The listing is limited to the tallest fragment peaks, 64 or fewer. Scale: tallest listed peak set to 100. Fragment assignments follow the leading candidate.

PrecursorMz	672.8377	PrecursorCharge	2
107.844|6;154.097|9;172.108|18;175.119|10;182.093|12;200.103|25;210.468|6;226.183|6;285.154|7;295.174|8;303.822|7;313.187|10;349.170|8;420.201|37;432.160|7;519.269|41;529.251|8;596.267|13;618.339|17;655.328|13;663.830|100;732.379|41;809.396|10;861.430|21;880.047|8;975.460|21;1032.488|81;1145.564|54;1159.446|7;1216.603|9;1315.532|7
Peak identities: 175.119 y_1, 349.170 y_2, 420.201 y_3, 519.269 y_4, 618.339 y_5, 732.379 y_6, 861.430 y_7, 975.460 y_8, 1032.488 y_9, 1145.564 y_10, 1216.603 y_11, 200.103 b_2, 313.187 b_3, 182.093 b_2-H2O, 295.174 b_3-H2O, 596.267 b_6-NH3, 172.108 a_2, 663.830 precursor-H2O^2+, 285.154 LGN internal
Proposed sequence: QALGNENVVAC[+71.0371]R [fairly confident]
PTMs: propionamide on C11; Chemical formula: C54H93N19O19S; Monoisotopic mass: 1343.6616 Da; Precursor error: -0.5 ppm; Explained intensity: 85%; Cleavages seen: 11 of 11; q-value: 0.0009; Order not fixed by the main ion series: none

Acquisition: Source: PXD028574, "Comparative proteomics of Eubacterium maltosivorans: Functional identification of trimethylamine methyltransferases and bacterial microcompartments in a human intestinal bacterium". Sample: Eubacterium maltosivorans. Sample details: material: cells; medium: basal medium with 2.5 g/L peptone and 2.5 g/L yeast extract; time: late exponential phase. The sample was digested using trypsin. The mass spectrometer used was Orbitrap Exploris 480, with HCD as the fragmentation method.